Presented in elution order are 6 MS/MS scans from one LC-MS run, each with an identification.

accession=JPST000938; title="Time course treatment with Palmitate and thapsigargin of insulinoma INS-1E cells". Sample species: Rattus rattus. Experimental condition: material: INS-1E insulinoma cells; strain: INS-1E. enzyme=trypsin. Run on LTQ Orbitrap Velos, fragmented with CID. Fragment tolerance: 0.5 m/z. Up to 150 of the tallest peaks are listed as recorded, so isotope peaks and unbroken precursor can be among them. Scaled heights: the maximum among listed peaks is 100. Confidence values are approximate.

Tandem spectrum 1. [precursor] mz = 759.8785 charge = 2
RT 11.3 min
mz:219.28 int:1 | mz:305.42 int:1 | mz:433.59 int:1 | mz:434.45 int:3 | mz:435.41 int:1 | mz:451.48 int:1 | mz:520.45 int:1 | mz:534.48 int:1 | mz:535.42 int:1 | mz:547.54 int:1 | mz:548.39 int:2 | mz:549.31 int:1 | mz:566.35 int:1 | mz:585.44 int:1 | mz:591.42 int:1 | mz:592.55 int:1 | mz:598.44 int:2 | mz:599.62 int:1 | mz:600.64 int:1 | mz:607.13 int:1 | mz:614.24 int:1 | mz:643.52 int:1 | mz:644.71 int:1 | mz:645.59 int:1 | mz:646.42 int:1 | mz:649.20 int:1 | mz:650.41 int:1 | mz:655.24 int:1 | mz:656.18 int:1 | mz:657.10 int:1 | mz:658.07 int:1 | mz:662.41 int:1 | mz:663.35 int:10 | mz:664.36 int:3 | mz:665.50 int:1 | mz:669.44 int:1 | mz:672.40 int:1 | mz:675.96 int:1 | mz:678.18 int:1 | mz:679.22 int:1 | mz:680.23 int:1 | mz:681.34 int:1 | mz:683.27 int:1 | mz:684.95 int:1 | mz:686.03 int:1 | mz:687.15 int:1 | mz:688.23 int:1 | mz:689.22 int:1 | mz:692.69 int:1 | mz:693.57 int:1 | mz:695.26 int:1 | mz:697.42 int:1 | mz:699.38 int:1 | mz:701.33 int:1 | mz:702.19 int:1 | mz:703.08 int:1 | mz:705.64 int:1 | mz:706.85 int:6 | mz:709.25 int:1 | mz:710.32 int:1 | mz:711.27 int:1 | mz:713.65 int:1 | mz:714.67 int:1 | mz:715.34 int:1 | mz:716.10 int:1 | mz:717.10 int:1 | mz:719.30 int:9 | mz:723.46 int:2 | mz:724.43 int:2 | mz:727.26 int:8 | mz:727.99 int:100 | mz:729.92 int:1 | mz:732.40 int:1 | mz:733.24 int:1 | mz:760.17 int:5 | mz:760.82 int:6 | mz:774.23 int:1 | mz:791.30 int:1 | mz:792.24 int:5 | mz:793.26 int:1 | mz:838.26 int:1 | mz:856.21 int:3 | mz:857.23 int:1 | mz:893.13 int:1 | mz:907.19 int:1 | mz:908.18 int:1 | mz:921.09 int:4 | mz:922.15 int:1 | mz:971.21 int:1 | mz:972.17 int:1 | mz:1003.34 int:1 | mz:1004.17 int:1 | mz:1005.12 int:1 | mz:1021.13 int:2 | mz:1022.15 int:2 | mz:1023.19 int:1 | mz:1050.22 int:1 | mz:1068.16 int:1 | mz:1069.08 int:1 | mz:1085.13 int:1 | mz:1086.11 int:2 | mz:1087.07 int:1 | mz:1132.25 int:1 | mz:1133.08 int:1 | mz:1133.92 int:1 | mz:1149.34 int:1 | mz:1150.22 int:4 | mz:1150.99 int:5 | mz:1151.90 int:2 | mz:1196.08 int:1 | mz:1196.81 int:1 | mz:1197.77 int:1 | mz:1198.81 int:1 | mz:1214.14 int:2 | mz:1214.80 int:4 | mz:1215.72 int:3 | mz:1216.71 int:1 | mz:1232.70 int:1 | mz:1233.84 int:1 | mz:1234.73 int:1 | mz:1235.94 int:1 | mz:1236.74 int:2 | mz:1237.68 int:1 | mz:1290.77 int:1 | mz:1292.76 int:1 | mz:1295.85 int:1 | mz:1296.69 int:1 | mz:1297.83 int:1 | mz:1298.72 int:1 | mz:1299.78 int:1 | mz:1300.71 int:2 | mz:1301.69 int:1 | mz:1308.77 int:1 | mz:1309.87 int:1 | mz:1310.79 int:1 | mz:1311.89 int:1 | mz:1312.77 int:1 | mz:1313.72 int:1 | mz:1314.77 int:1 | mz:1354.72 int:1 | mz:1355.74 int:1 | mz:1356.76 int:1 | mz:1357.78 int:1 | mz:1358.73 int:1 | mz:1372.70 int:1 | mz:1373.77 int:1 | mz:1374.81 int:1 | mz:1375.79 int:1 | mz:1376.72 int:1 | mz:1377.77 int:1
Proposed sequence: [+304.2054]-ENDEEM[+15.9949]K[+304.2054] - probable
Calculated monoisotopic mass: 1517.7493 Da
Intensity explained: 13%
Protein: Bromodomain containing 1 (Brd1, D3ZUW8)
Fragment assignments: {"727.26": "y_3", "856.21": "y_4", "663.35": "b_3", "792.24": "b_4", "921.09": "b_5", "664.36": "b_3 M+1", "793.26": "b_4 M+1", "857.23": "y_4 M+1", "922.15": "b_5 M+1"}

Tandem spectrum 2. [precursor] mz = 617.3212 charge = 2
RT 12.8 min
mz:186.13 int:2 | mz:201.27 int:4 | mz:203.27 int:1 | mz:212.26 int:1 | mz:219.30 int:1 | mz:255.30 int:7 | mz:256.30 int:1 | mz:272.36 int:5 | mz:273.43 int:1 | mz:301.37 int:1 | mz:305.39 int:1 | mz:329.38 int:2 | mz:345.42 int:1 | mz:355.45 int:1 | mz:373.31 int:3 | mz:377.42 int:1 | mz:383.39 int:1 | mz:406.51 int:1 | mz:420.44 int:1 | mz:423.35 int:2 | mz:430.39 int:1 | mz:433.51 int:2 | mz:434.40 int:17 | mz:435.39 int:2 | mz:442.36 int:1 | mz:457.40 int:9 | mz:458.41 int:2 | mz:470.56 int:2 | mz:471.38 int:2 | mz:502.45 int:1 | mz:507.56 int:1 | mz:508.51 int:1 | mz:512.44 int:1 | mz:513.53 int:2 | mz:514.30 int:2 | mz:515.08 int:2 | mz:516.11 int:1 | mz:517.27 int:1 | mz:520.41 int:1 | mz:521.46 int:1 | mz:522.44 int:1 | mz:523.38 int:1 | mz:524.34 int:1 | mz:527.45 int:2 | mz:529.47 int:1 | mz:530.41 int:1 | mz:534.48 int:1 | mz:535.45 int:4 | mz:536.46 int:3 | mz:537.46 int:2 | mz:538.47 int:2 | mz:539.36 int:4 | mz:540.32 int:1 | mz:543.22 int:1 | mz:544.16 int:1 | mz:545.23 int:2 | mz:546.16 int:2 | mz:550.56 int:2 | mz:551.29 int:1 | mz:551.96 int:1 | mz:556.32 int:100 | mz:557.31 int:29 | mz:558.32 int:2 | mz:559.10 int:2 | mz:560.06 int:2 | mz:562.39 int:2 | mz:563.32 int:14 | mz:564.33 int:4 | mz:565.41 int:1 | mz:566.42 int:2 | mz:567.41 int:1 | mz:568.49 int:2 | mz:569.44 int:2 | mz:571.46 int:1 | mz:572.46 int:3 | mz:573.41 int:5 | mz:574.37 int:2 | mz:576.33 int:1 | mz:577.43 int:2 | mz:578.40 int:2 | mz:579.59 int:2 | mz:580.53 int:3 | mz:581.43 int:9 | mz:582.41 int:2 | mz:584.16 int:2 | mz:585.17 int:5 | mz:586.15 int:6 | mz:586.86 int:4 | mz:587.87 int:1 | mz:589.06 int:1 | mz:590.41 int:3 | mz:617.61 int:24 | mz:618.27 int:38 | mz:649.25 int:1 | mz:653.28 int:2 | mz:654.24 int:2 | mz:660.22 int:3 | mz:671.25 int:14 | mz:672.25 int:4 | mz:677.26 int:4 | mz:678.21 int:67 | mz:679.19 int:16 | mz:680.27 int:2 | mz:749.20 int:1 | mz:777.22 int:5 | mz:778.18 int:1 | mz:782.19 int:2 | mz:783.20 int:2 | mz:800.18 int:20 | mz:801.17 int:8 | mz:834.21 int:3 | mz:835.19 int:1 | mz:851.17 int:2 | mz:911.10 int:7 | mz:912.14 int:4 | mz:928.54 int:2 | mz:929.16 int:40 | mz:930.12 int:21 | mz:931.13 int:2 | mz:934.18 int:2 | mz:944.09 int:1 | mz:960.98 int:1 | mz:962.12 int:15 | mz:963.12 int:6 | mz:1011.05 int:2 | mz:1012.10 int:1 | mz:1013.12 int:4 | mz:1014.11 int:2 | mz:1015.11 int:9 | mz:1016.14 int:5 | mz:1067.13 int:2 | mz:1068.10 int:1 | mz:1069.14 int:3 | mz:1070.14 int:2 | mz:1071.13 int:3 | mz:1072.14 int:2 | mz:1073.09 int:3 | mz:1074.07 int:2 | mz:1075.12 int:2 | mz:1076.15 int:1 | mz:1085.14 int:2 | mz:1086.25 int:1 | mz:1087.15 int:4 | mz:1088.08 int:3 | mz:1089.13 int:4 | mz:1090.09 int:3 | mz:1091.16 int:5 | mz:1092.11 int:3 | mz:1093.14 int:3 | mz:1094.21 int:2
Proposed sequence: [+304.2054]-EEDVGQPR - confident
Calculated monoisotopic mass: 1232.6304 Da
Intensity explained: 43%
Fragment assignments: {"457.40": "y_4", "556.32": "y_5", "671.25": "y_6", "800.18": "y_7", "434.40": "b_1", "563.32": "b_2", "678.21": "b_3", "777.22": "b_4", "545.23": "b_2-H2O", "660.22": "b_3-H2O", "435.39": "b_1 M+1", "458.41": "y_4 M+1", "557.31": "y_5 M+1", "564.33": "b_2 M+1", "672.25": "y_6 M+1", "679.19": "b_3 M+1", "778.18": "b_4 M+1", "801.17": "y_7 M+1"}

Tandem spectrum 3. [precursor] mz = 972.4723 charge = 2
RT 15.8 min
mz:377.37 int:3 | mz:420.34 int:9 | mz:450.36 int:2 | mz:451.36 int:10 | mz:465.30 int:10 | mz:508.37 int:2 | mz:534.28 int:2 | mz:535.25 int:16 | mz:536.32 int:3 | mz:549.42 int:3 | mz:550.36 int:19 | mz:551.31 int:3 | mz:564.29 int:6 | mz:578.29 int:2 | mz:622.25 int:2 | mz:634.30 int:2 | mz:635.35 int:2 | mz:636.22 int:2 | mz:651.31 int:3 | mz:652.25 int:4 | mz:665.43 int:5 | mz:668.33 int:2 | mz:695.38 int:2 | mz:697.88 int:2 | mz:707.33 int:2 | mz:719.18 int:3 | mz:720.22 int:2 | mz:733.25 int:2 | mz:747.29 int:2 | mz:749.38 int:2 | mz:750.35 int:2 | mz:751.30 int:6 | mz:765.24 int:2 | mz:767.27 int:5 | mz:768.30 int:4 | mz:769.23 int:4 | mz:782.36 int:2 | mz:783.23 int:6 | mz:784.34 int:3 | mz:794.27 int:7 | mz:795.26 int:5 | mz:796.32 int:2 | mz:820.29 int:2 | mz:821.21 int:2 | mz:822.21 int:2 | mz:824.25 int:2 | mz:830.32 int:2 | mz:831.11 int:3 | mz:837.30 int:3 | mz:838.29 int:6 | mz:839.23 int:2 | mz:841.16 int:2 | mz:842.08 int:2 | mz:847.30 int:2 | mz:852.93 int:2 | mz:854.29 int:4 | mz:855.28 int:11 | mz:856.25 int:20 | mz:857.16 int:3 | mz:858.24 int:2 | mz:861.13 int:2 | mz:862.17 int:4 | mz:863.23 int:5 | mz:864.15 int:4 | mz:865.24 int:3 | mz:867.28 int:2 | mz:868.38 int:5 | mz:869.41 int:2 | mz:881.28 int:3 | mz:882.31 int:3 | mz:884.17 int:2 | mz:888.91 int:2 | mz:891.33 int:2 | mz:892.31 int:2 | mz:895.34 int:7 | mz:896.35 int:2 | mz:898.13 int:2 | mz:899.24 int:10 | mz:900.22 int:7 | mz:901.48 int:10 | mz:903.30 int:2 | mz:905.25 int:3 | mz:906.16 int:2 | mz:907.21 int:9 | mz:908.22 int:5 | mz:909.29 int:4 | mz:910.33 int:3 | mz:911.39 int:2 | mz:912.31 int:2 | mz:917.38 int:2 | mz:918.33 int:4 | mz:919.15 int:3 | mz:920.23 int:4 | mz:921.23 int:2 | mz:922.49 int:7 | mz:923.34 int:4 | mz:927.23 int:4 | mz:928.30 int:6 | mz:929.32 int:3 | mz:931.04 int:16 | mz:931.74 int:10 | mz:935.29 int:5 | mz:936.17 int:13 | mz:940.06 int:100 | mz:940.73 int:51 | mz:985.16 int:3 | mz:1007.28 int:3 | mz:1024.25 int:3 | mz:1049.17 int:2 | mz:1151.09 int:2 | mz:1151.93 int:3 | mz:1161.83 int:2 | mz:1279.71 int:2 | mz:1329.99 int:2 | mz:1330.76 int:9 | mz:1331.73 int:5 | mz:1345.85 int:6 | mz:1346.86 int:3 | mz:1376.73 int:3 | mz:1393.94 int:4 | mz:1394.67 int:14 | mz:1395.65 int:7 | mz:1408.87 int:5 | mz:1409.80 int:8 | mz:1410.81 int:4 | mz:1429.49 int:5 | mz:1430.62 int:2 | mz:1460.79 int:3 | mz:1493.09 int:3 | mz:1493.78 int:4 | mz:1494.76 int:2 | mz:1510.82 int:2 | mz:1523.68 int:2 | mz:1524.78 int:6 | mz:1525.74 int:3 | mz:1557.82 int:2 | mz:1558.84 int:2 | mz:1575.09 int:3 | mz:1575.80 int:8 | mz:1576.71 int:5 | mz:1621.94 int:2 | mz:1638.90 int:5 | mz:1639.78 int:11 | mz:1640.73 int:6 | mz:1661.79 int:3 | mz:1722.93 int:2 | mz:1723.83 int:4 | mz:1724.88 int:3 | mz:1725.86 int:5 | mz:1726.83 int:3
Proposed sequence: [+304.2054]-DDTM[+15.9949]HETEDVK[+304.2054] - probable
Calculated monoisotopic mass: 1942.9403 Da
Intensity explained: 16%
Fragment assignments: {"451.36": "y_1", "550.36": "y_2", "665.43": "y_3", "1409.80": "y_9", "1524.78": "y_10", "420.34": "b_1", "535.25": "b_2", "636.22": "b_3", "783.23": "b_4", "1394.67": "b_9", "1493.78": "b_10", "536.32": "b_2 M+1", "551.31": "y_2 M+1", "784.34": "b_4 M+1", "1395.65": "b_9 M+1", "1410.81": "y_9 M+1", "1494.76": "b_10 M+1", "1525.74": "y_10 M+1"}

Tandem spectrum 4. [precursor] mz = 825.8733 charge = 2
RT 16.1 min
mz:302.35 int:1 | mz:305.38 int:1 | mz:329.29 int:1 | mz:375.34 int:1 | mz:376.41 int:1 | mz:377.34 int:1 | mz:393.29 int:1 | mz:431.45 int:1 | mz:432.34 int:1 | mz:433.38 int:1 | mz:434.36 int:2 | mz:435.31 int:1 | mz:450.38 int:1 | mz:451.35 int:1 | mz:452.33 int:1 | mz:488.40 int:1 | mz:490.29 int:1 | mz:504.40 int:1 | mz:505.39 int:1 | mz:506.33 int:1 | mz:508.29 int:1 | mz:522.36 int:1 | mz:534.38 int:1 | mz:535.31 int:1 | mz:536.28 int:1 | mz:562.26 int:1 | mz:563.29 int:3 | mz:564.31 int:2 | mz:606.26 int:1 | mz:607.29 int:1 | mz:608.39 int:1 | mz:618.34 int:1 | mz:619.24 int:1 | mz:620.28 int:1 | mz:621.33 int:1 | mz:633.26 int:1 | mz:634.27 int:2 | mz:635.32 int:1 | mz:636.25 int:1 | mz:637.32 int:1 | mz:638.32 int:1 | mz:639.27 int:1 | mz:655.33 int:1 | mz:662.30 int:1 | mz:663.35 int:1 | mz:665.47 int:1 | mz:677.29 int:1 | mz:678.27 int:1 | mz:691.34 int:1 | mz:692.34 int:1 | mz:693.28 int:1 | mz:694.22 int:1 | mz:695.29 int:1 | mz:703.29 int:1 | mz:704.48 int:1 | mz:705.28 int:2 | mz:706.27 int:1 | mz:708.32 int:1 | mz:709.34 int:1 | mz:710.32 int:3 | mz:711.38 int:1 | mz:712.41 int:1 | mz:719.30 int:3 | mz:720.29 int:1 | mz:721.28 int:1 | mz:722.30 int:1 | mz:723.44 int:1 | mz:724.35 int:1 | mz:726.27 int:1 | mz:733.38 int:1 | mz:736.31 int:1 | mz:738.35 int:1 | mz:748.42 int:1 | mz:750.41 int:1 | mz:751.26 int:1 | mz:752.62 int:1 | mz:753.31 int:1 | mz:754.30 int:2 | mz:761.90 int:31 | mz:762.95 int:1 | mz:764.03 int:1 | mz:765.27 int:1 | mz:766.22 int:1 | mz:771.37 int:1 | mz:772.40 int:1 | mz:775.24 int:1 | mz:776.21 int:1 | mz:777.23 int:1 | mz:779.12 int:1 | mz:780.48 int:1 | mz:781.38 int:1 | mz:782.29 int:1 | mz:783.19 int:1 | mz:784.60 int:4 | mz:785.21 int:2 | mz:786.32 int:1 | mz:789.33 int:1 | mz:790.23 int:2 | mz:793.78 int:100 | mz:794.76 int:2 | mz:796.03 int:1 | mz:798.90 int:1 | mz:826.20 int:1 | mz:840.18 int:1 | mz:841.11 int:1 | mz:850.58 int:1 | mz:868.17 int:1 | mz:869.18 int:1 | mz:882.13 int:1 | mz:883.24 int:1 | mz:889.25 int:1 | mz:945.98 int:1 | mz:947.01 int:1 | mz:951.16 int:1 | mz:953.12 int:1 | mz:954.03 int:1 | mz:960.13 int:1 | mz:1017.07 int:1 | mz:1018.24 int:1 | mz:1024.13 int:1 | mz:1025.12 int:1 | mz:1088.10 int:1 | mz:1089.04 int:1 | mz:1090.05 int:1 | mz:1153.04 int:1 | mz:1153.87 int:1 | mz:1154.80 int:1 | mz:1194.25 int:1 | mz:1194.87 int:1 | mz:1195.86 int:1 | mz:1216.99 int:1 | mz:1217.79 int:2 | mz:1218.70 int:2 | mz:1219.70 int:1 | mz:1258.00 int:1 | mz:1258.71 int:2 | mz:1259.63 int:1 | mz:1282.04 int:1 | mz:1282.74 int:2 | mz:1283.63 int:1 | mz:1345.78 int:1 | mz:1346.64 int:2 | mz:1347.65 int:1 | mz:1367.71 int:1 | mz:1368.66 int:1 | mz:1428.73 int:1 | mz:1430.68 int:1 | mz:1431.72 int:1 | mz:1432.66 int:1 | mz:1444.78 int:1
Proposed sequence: [+304.2054]-EEAAYM[+15.9949]QDM[+15.9949]AR - probable
Calculated monoisotopic mass: 1649.7332 Da
Intensity explained: 5%
Protein: AarF domain containing kinase 5 (Adck5, G3V9I7)
Fragment assignments: {"434.36": "b_1", "563.29": "b_2", "634.27": "b_3", "705.28": "b_4", "435.31": "b_1 M+1", "635.32": "b_3 M+1", "706.27": "b_4 M+1"}

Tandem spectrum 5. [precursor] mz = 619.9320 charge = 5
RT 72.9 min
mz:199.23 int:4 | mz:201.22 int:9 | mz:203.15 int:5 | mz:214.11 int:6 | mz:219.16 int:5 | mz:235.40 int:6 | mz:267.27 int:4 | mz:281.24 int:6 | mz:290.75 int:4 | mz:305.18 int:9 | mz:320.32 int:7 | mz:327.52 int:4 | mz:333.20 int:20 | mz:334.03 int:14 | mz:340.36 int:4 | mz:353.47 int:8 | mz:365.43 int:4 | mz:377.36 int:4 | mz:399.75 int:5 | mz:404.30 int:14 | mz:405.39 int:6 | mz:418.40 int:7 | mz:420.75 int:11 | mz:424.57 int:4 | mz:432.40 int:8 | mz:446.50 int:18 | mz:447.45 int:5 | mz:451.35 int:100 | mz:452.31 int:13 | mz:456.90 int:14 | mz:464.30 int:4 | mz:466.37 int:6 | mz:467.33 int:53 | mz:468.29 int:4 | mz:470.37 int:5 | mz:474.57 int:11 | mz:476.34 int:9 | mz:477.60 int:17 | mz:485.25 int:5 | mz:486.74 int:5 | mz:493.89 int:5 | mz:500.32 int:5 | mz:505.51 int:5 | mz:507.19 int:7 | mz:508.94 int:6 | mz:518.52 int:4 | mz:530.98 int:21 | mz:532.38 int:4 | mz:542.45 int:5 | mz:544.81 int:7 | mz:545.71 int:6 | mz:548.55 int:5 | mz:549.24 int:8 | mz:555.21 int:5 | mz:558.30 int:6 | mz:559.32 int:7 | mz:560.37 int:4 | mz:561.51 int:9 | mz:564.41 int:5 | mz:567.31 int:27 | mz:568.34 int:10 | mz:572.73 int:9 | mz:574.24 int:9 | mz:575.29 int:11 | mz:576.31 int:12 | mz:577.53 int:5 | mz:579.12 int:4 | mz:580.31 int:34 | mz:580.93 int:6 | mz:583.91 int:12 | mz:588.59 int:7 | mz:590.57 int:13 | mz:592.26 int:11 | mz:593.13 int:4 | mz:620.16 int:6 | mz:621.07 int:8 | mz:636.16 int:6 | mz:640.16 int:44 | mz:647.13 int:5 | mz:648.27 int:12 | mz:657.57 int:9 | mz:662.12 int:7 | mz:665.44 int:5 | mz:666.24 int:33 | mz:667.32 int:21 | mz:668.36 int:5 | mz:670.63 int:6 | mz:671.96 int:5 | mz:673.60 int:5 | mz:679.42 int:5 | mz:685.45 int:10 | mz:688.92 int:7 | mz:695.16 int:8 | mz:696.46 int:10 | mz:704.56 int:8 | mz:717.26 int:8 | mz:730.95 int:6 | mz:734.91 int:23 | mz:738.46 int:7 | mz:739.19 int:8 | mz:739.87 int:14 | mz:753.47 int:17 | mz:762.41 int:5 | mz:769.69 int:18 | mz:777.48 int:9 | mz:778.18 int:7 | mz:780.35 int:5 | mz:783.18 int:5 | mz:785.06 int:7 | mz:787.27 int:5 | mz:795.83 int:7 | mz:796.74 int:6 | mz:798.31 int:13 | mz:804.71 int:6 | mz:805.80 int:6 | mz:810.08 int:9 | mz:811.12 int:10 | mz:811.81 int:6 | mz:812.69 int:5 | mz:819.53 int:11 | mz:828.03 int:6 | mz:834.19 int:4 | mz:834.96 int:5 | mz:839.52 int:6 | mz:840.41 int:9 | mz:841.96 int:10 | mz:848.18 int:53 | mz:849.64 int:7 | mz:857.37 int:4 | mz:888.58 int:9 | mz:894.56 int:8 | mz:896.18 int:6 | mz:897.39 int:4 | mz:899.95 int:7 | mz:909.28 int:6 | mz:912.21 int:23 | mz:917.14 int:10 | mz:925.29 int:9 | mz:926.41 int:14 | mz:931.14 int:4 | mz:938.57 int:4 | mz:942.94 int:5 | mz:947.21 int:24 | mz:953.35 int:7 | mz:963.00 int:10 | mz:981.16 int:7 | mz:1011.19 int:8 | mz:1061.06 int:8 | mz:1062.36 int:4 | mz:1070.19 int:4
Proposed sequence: [+304.2054]-VYVPALIFGQLLTSSNYDDDEK[+304.2054] - confident
Calculated monoisotopic mass: 3094.6324 Da
Intensity explained: 19%
Fragment assignments: {"451.35": "y_1", "580.31": "y_2", "925.29": "y_5", "404.30": "b_1", "567.31": "b_2", "666.24": "b_3", "753.47": "b_11(2+)", "810.08": "b_12(2+)", "648.27": "b_3-H2O", "452.31": "y_1 M+1", "568.34": "b_2 M+1"}

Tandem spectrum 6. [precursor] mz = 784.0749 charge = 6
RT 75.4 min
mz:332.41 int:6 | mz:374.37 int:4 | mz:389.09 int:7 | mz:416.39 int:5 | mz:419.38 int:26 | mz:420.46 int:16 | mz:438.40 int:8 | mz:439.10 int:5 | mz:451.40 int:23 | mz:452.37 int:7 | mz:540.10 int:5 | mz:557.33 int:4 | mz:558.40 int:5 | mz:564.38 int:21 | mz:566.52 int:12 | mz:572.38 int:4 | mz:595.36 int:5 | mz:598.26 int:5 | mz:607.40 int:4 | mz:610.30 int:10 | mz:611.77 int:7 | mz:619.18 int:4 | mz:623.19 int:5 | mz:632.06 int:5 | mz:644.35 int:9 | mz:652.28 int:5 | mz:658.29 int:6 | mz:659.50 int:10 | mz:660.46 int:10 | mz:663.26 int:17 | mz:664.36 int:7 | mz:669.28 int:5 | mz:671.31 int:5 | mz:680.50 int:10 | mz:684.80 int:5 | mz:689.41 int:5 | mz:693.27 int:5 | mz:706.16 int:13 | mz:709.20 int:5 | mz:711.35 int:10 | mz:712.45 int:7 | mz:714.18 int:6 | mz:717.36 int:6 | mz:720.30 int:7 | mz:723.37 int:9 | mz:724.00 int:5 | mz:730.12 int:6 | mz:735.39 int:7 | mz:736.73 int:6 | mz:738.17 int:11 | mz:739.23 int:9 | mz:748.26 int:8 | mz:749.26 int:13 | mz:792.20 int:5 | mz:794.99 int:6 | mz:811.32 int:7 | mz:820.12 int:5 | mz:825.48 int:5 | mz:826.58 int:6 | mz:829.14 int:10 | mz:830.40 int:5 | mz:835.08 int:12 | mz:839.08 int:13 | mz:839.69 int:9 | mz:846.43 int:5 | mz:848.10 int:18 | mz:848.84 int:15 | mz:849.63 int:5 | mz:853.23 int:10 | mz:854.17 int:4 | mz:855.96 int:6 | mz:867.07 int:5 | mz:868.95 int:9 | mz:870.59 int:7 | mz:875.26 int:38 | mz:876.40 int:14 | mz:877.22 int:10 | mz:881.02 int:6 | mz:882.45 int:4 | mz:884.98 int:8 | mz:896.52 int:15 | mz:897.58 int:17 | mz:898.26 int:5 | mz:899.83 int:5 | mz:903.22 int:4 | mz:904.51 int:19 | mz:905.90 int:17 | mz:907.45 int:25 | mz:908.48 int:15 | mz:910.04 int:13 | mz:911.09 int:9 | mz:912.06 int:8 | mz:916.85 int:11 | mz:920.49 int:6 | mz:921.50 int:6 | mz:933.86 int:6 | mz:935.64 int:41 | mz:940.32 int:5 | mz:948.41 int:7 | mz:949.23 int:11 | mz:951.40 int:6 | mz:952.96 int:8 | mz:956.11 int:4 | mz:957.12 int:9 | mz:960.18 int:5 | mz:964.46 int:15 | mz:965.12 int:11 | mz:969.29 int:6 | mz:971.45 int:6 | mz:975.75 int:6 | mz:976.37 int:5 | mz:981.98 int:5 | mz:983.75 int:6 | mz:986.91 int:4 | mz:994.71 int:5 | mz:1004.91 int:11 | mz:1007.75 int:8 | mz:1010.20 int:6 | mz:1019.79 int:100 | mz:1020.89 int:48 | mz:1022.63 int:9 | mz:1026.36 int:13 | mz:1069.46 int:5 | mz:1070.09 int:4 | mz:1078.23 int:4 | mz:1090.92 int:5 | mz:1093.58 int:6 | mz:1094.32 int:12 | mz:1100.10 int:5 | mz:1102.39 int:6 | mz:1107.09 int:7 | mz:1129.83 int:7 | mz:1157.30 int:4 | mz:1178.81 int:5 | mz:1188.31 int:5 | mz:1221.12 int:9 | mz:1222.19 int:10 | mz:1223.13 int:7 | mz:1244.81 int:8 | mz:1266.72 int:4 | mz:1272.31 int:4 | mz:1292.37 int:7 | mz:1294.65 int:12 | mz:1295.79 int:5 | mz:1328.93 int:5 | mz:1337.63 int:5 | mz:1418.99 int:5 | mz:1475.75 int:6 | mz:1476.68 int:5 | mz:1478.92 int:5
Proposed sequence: [+304.2054]-NPFLVTNEVVDYISGGGFSNVFPQPSYQEEAVAQFLK[+304.2054] - probable
Calculated monoisotopic mass: 4698.4107 Da
Intensity explained: 21%
Protein: Tripeptidyl-peptidase 1 (Tpp1, Q9EQV6)
Fragment assignments: {"451.40": "y_1", "564.38": "y_2", "711.35": "y_3", "907.45": "y_13(2+)", "1019.79": "y_15(2+)", "419.38": "b_1", "663.26": "b_3", "875.26": "b_5", "452.37": "y_1 M+1", "664.36": "b_3 M+1", "876.40": "b_5 M+1"}